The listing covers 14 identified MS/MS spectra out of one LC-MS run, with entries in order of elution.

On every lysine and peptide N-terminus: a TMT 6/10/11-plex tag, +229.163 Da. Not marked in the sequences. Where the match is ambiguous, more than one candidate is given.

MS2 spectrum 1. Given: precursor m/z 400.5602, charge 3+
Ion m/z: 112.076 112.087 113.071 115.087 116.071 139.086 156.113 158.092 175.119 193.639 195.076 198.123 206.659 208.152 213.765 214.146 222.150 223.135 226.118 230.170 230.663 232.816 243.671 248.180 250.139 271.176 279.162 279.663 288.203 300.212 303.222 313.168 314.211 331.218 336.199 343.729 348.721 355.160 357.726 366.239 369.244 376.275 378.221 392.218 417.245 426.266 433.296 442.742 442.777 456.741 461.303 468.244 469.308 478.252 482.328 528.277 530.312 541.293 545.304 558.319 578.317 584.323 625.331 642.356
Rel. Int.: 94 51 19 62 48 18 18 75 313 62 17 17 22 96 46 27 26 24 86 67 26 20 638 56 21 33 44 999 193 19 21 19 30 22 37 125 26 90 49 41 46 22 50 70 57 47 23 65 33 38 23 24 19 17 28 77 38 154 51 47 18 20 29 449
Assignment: RGDPQELR
Estimated probability: 99%
Error: -2.8 ppm | Protein's organism: Equus caballus | Residues whose order the peaks leave open: none
Marked peaks: 175.119 y1 +R; 288.203 y2 +L; 417.245 y3 +E; 545.304 y4 +Q; 642.356 y5 +P; 193.639 b1^2 +R; 222.150 b2^2 +G; 558.319 b3 +D; 279.663 b3^2; 392.218 b5^2 +PQ; 456.741 b6^2 +E; 158.092 y1-NH3; 271.176 y2-NH3; 528.277 y4-NH3; 625.331 y5-NH3; 313.168 y5-NH3^2; 426.266 b2-NH3; 541.293 b3-NH3; 198.123 internal PQ-CO; 226.118 internal PQ; 355.160 internal PQE; 468.244 internal PQEL; 112.087 Imm-R-NH3; 230.170 cleaved tag

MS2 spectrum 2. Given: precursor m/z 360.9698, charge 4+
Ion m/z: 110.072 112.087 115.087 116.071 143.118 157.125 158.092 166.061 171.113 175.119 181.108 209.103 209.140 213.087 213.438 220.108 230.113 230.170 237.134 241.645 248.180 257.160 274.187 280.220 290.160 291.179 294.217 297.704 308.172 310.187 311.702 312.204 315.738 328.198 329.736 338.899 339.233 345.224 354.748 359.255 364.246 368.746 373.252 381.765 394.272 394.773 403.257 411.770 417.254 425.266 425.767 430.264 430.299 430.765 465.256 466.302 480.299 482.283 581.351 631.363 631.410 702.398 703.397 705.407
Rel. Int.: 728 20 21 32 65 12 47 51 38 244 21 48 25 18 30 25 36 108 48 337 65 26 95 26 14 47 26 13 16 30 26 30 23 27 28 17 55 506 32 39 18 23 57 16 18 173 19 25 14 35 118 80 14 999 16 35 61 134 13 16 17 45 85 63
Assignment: KASDVHAVR
Estimated probability: 99%
Error: -7.9 ppm | Protein's organism: Equus caballus | Residues whose order the peaks leave open: none
Marked peaks: 175.119 y1 +R; 274.187 y2 +V; 345.224 y3 +A; 482.283 y4 +H; 241.645 y4^2; 581.351 y5 +V; 291.179 y5^2; 294.217 b1^2 +K; 329.736 b2^2 +A; 373.252 b3^2 +S; 430.765 b4^2 +D; 480.299 b5^2 +V; 158.092 y1-NH3; 257.160 y2-NH3; 328.198 y3-NH3; 465.256 y4-NH3; 364.246 b3-H2O^2; 143.118 internal AV-CO; 171.113 internal AV; 181.108 internal HA-CO; 209.103 internal HA; 209.140 internal VH-CO; 237.134 internal VH; 308.172 internal VHA; 110.072 Imm-H; 112.087 Imm-R-NH3; 230.170 cleaved tag

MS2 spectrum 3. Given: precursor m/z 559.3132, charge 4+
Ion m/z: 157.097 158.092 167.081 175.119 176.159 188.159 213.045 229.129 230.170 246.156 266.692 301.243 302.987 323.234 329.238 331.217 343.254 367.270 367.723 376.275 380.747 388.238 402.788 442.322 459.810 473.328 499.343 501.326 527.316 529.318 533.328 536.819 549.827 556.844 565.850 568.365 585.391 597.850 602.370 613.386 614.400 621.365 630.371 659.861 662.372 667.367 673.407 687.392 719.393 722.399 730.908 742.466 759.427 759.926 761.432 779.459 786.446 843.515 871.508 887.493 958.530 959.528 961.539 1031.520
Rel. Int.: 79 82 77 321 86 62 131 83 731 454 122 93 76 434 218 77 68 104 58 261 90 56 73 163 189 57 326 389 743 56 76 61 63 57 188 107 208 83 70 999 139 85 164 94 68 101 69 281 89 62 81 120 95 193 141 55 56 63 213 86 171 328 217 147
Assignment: VLGNPSNEEM(ox)NAKK
Estimated probability: 99%
Error: -4.8 ppm | Protein's organism: Equus caballus | Residues whose order the peaks leave open: P5-S6
Marked peaks: 376.275 y1 +K; 367.270 y2^2 +K; 402.788 y3^2 +A; 459.810 y4^2 +N; 533.328 y5^2 +M(ox); 597.850 y6^2 +E; 662.372 y7^2 +E; 719.393 y8^2 +N; 329.238 b1 +V; 442.322 b2 +L; 499.343 b3 +G; 613.386 b4 +N; 501.326 y5-CH4SO^2; 565.850 y6-CH4SO^2; 630.371 y7-CH4SO^2; 687.392 y8-CH4SO^2; 779.459 b6-H2O; 301.243 a1; 585.391 a4; 230.170 cleaved tag

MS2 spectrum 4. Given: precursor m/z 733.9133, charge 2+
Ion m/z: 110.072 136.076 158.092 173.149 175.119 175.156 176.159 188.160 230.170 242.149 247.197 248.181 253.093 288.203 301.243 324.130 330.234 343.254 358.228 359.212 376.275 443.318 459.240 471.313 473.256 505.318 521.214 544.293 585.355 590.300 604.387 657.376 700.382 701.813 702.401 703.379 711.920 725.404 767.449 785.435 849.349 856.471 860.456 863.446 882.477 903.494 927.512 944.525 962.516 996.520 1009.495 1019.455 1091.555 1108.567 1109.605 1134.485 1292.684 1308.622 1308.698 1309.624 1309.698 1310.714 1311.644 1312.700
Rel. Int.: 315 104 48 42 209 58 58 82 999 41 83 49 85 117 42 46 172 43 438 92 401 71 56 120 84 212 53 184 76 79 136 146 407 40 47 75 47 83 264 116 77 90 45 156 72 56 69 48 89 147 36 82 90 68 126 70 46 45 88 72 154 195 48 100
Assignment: QINDYVEK
Estimated probability: 99%
Error: -4.2 ppm | Residues whose order the peaks leave open: none
Marked peaks: 376.275 y1 +K; 505.318 y2 +E; 604.387 y3 +V; 767.449 y4 +Y; 882.477 y5 +D; 996.520 y6 +N; 1109.605 y7 +I; 358.228 b1 +Q; 471.313 b2 +I; 585.355 b3 +N; 700.382 b4 +D; 863.446 b5 +Y; 962.516 b6 +V; 1091.555 b7 +E; 330.234 a1; 443.318 a2; 725.404 precursor-NH3^2; 136.076 Imm-Y; 230.170 cleaved tag

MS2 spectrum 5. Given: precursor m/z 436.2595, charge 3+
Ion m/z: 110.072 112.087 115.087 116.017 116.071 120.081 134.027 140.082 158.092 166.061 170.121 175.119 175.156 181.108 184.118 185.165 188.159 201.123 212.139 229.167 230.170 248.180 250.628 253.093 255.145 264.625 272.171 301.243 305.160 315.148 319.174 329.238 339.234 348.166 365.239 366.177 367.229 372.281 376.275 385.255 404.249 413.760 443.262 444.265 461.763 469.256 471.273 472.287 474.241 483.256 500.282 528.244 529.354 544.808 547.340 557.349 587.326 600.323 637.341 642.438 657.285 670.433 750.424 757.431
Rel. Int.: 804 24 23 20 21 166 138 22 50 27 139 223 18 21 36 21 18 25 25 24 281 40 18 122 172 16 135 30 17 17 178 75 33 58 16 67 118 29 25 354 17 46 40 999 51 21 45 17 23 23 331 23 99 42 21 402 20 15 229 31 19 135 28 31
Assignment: VDIIHDLPR
Estimated probability: 99%
Error: -3.1 ppm | Protein's organism: Equus caballus | Residues whose order the peaks leave open: none
Marked peaks: 175.119 y1 +R; 272.171 y2 +P; 385.255 y3 +L; 500.282 y4 +D; 637.341 y5 +H; 319.174 y5^2; 750.424 y6 +I; 329.238 b1 +V; 444.265 b2 +D; 557.349 b3 +I; 670.433 b4 +I; 404.249 b5^2 +H; 461.763 b6^2 +D; 158.092 y1-NH3; 255.145 y2-NH3; 483.256 y4-NH3; 301.243 a1; 529.354 a3; 642.438 a4; 253.093 internal HD; 366.177 internal IHD; 110.072 Imm-H; 112.087 Imm-R-NH3; 230.170 cleaved tag

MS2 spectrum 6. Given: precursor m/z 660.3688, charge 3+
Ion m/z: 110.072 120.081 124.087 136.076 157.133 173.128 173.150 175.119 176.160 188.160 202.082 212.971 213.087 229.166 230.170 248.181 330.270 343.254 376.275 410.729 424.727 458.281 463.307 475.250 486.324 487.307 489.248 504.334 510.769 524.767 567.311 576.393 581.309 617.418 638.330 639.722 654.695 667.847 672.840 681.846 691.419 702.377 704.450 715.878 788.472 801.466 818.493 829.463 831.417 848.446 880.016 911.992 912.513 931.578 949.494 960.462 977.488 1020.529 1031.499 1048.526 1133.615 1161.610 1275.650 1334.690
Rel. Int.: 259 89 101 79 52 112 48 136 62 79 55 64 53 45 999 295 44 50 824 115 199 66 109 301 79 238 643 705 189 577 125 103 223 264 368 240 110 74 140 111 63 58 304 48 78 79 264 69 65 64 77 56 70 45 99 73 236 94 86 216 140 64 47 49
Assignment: REFGEEALNSLQK
Estimated probability: 99%
Error: -2.2 ppm | Residues whose order the peaks leave open: R1-E5
Marked peaks: 376.275 y1 +K; 504.334 y2 +Q; 617.418 y3 +L; 704.450 y4 +S; 818.493 y5 +N; 931.578 y6 +L; 848.446 b5; 424.727 b5^2; 977.488 b6 +E; 489.248 b6^2; 1048.526 b7 +A; 524.767 b7^2; 1161.610 b8 +L; 581.309 b8^2; 1275.650 b9 +N; 638.330 b9^2; 681.846 b10^2 +S; 486.324 y2-H2O; 487.307 y2-NH3; 801.466 y5-NH3; 702.377 b4-NH3; 831.417 b5-NH3; 960.462 b6-NH3; 1031.499 b7-NH3; 672.840 b10-H2O^2; 949.494 a6; 1020.529 a7; 1133.615 a8; 654.695 precursor-NH3^3; 202.082 internal NS; 120.081 Imm-F; 230.170 cleaved tag

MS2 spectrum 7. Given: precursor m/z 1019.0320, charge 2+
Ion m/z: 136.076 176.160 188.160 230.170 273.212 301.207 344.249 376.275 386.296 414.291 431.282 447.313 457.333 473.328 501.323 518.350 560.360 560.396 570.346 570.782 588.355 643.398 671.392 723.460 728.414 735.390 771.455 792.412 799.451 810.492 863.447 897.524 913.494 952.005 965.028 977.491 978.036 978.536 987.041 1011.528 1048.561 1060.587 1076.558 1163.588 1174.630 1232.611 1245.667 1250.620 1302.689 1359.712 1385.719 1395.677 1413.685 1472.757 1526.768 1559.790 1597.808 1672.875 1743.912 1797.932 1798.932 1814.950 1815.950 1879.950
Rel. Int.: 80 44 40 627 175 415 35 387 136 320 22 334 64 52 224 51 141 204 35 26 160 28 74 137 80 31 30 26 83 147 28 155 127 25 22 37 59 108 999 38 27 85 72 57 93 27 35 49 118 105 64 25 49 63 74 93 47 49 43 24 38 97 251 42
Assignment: ALSSM(ox)GANYSSYLAK
Estimated probability: 99%
Error: -7.8 ppm | Residues whose order the peaks leave open: none
Marked peaks: 376.275 y1 +K; 447.313 y2 +A; 560.396 y3 +L; 723.460 y4 +Y; 810.492 y5 +S; 897.524 y6 +S; 1060.587 y7 +Y; 1174.630 y8 +N; 1245.667 y9 +A; 1302.689 y10 +G; 301.207 b1 +A; 414.291 b2 +L; 501.323 b3 +S; 588.355 b4 +S; 735.390 b5 +M(ox); 792.412 b6 +G; 863.447 b7 +A; 977.491 b8 +N; 1385.719 y11-CH4SO; 1472.757 y12-CH4SO; 1559.790 y13-CH4SO; 1672.875 y14-CH4SO; 570.346 b4-H2O; 671.392 b5-CH4SO; 728.414 b6-CH4SO; 799.451 b7-CH4SO; 913.494 b8-CH4SO; 1076.558 b9-CH4SO; 1163.588 b10-CH4SO; 1250.620 b11-CH4SO; 1413.685 b12-CH4SO; 1526.768 b13-CH4SO; 1597.808 b14-CH4SO; 273.212 a1; 386.296 a2; 473.328 a3; 560.360 a4; 987.041 precursor-CH4SO^2; 136.076 Imm-Y; 230.170 cleaved tag

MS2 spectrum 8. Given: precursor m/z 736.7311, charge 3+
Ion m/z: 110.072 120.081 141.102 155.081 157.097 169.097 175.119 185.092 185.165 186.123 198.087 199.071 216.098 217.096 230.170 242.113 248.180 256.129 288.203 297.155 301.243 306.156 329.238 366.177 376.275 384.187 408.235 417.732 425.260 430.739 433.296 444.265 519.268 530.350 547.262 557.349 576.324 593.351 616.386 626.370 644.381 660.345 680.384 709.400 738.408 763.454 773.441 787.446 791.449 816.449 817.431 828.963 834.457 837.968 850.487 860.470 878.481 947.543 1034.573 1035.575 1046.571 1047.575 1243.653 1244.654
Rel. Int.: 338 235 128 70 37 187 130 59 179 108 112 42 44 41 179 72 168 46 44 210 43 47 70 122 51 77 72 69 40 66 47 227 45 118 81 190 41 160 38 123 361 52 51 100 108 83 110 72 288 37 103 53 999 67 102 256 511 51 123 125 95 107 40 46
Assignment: VDLSFSPAQSLPGSPAHLR
Estimated probability: 99%
Error: -8.5 ppm | Protein's organism: Equus caballus | Residues whose order the peaks leave open: P7-A8, P12-G13, P15-A16
Marked peaks: 175.119 y1 +R; 288.203 y2 +L; 425.260 y3 +H; 593.351 y5 +PA; 680.384 y6 +S; 834.457 y8 +PG; 417.732 y8^2; 947.543 y9 +L; 1034.573 y10 +S; 329.238 b1 +V; 444.265 b2 +D; 557.349 b3 +L; 644.381 b4 +S; 791.449 b5 +F; 878.481 b6 +S; 1046.571 b8 +PA; 408.235 y3-NH3; 576.324 y5-NH3; 816.449 y8-H2O; 817.431 y8-NH3; 626.370 b4-H2O; 773.441 b5-H2O; 860.470 b6-H2O; 1243.653 b10-H2O; 301.243 a1; 616.386 a4; 763.454 a5; 850.487 a6; 141.102 internal PA-CO; 155.081 internal PG; 157.097 internal SP-CO; 169.097 internal PA; 185.092 internal SP; 198.087 internal QS-H2O; 216.098 internal QS; 242.113 internal PGS; 256.129 internal SPA; 297.155 internal PAQ; 306.156 internal PAH; 384.187 internal SPAQ; 547.262 internal PGSPAH; 110.072 Imm-H; 120.081 Imm-F; 230.170 cleaved tag; 1035.575 y10 iso1; 1047.575 b8 iso1; 1244.654 b10-H2O iso1

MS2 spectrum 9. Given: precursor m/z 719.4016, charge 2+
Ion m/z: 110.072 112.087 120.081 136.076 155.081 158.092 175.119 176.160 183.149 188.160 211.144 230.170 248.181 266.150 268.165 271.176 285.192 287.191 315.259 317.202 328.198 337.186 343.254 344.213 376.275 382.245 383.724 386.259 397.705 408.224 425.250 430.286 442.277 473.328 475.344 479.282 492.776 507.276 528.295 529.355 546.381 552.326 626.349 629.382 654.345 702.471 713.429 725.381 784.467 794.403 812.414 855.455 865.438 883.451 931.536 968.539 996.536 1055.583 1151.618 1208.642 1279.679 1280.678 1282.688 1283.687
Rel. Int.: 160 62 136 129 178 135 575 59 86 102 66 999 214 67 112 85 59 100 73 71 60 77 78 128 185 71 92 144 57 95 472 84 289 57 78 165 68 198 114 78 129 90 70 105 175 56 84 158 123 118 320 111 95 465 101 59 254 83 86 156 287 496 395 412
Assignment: GGYFASALPGLR
Estimated probability: 99%
Error: -6.4 ppm | Protein's organism: Equus caballus | Residues whose order the peaks leave open: P9-L11
Marked peaks: 175.119 y1 +R; 442.277 y4 +PGL; 713.429 y7 +SAL; 784.467 y8 +A; 931.536 y9 +F; 1151.618 y11 +GY; 287.191 b1 +G; 344.213 b2 +G; 507.276 b3 +Y; 654.345 b4 +F; 725.381 b5 +A; 812.414 b6 +S; 883.451 b7 +A; 996.536 b8 +L; 158.092 y1-NH3; 271.176 y2-NH3; 328.198 y3-NH3; 425.250 y4-NH3; 794.403 b6-H2O; 865.438 b7-H2O; 479.282 a3; 626.349 a4; 855.455 a7; 968.539 a8; 155.081 internal PG; 183.149 internal LP-CO; 211.144 internal LP; 268.165 internal LPG; 112.087 Imm-R-NH3; 120.081 Imm-F; 136.076 Imm-Y; 230.170 cleaved tag

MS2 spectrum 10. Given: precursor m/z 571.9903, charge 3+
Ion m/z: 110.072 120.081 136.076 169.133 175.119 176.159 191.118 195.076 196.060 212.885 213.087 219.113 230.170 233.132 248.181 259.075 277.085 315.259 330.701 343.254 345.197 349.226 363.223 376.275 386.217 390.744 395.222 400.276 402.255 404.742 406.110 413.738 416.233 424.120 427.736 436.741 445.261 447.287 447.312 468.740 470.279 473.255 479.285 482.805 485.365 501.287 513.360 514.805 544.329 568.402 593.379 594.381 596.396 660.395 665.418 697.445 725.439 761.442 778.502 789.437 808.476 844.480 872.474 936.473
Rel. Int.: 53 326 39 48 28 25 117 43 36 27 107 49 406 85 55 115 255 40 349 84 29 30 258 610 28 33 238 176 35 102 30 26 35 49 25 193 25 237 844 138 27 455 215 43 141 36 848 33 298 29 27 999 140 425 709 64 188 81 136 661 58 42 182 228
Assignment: LGLM(ox)EM(ox)IAFAK
Estimated probability: 99%
Error: -7.0 ppm | Protein's organism: Equus caballus | Residues whose order the peaks leave open: none
Marked peaks: 376.275 y1 +K; 447.312 y2 +A; 594.381 y3 +F; 665.418 y4 +A; 778.502 y5 +I; 343.254 b1 +L; 400.276 b2 +G; 513.360 b3 +L; 660.395 b4 +M(ox); 789.437 b5 +E; 936.473 b6 +M(ox); 596.396 b4-CH4SO; 725.439 b5-CH4SO; 872.474 b6-CH4SO; 315.259 a1; 485.365 a3; 761.442 a5; 191.118 internal AF-CO; 219.113 internal AF; 259.075 internal M(ox)E-H2O; 277.085 internal M(ox)E; 406.110 internal M(ox)EM(ox)-H2O; 424.120 internal M(ox)EM(ox); 120.081 Imm-F; 230.170 cleaved tag

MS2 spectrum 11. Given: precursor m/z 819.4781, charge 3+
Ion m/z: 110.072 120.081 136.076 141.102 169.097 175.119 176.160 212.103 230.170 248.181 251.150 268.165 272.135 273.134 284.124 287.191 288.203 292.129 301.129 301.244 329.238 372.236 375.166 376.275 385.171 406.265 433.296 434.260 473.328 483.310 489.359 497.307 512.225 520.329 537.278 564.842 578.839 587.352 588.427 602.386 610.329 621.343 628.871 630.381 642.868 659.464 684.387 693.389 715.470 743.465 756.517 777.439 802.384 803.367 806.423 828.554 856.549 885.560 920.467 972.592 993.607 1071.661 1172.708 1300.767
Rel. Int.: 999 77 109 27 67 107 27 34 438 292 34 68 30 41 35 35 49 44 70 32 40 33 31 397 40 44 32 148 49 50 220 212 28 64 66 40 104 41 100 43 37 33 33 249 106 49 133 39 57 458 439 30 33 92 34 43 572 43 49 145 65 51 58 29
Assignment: GFPVLLHYQTVSEPAVIK
Estimated probability: 99%
Error: -4.9 ppm | Protein's organism: Equus caballus | Residues whose order the peaks leave open: P3-V4
Marked peaks: 376.275 y1 +K; 489.359 y2 +I; 588.427 y3 +V; 659.464 y4 +A; 756.517 y5 +P; 885.560 y6 +E; 972.592 y7 +S; 1071.661 y8 +V; 1172.708 y9 +T; 1300.767 y10 +Q; 287.191 b1 +G; 434.260 b2 +F; 630.381 b4 +PV; 743.465 b5 +L; 856.549 b6 +L; 993.607 b7 +H; 497.307 b7^2; 578.839 b8^2 +Y; 642.868 b9^2 +Q; 693.389 b10^2 +T; 684.387 b10-H2O^2; 777.439 b12-H2O^2; 406.265 a2; 602.386 a4; 715.470 a5; 828.554 a6; 141.102 internal PA-CO; 169.097 internal PA; 251.150 internal LH; 268.165 internal PAV; 273.134 internal HY-CO; 292.129 internal YQ; 301.129 internal HY; 385.171 internal SEPA; 110.072 Imm-H; 120.081 Imm-F; 136.076 Imm-Y; 230.170 cleaved tag

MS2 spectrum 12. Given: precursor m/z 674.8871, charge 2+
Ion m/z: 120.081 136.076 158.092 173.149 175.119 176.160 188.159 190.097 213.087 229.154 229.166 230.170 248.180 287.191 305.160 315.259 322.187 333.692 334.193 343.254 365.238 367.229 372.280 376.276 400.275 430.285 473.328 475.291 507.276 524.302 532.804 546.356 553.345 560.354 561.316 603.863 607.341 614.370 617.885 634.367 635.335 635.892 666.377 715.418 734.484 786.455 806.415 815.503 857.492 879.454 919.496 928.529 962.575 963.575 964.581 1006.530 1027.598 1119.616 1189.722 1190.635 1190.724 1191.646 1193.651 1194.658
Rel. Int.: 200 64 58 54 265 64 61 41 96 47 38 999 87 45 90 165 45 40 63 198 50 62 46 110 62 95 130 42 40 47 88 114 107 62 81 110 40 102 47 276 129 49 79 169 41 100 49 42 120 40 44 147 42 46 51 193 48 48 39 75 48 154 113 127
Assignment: ISLGDAAAVFR
Estimated probability: 99%
Error: -8.7 ppm | Protein's organism: Equus caballus | Residues whose order the peaks leave open: G4-D5
Marked peaks: 175.119 y1 +R; 322.187 y2 +F; 634.367 y6; 806.415 y8 +GD; 919.496 y9 +L; 1006.530 y10 +S; 343.254 b1 +I; 430.285 b2 +S; 715.418 b5 +LGD; 786.455 b6 +A; 857.492 b7 +A; 928.529 b8 +A; 1027.598 b9 +V; 158.092 y1-NH3; 305.160 y2-NH3; 315.259 a1; 666.377 precursor-NH3^2; 120.081 Imm-F; 230.170 cleaved tag

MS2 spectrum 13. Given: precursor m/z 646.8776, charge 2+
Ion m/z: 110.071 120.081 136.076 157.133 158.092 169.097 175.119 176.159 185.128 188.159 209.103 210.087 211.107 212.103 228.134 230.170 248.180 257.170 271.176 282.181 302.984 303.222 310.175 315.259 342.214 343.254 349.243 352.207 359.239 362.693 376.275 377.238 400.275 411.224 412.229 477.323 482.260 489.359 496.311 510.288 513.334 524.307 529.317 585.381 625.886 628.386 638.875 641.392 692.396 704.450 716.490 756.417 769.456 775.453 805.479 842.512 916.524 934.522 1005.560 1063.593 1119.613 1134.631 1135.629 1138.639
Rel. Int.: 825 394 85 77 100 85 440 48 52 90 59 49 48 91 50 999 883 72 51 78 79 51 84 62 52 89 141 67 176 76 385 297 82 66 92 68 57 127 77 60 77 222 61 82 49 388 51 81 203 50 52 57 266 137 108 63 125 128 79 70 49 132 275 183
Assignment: FFPAIEALR
Estimated probability: 99%
Error: -6.6 ppm | Protein's organism: Equus caballus | Residues whose order the peaks leave open: P3-A4
Marked peaks: 175.119 y1 +R; 359.239 y3 +AL; 769.456 y7; 916.524 y8 +F; 377.238 b1 +F; 524.307 b2 +F; 692.396 b4 +PA; 805.479 b5 +I; 934.522 b6 +E; 1005.560 b7 +A; 158.092 y1-NH3; 271.176 y2-NH3; 342.214 y3-NH3; 349.243 a1; 496.311 a2; 282.181 internal PAI; 411.224 internal PAIE; 482.260 internal PAIEA; 120.081 Imm-F; 230.170 cleaved tag

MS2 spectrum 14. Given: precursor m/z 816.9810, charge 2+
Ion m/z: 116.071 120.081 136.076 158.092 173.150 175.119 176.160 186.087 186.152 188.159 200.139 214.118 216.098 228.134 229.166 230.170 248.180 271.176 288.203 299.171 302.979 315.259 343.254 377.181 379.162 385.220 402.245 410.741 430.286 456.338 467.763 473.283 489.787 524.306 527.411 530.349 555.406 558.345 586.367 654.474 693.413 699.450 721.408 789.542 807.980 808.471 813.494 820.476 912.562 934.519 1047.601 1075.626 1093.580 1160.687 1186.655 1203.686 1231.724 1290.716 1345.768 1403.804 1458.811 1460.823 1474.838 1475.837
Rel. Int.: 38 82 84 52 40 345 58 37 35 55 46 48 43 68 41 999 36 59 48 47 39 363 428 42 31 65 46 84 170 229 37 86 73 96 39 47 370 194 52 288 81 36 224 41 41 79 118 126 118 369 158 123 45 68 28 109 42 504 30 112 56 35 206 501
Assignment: ISQYVNILANLR
Estimated probability: 99%
Error: -5.3 ppm | Residues whose order the peaks leave open: none
Marked peaks: 175.119 y1 +R; 288.203 y2 +L; 402.245 y3 +N; 473.283 y4 +A; 586.367 y5 +L; 699.450 y6 +I; 813.494 y7 +N; 912.562 y8 +V; 1075.626 y9 +Y; 1203.686 y10 +Q; 1290.716 y11 +S; 343.254 b1 +I; 430.286 b2 +S; 558.345 b3 +Q; 721.408 b4 +Y; 820.476 b5 +V; 934.519 b6 +N; 1047.601 b7 +I; 1160.687 b8 +L; 1231.724 b9 +A; 1345.768 b10 +N; 158.092 y1-NH3; 271.176 y2-NH3; 385.220 y3-NH3; 1186.655 y10-NH3; 315.259 a1; 530.349 a3; 693.413 a4; 807.980 precursor-H2O^2; 808.471 precursor-NH3^2; 186.087 internal AN; 200.139 internal NI-CO; 214.118 internal VN; 216.098 internal SQ; 228.134 internal NI; 299.171 internal LAN; 377.181 internal YVN; 379.162 internal SQY; 136.076 Imm-Y; 230.170 cleaved tag

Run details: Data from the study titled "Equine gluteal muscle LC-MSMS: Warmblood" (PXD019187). Sample species: Equus caballus. Sample conditions: strain: Warmblood; material: gluteus medius muscle; mixed groups: myofibrillar myopathy and control horses in one TMT10 set; extract: RIPA buffer protein extract, tryptic peptides. Digestion was done with trypsin. Note that the instrument was Q Exactive HF.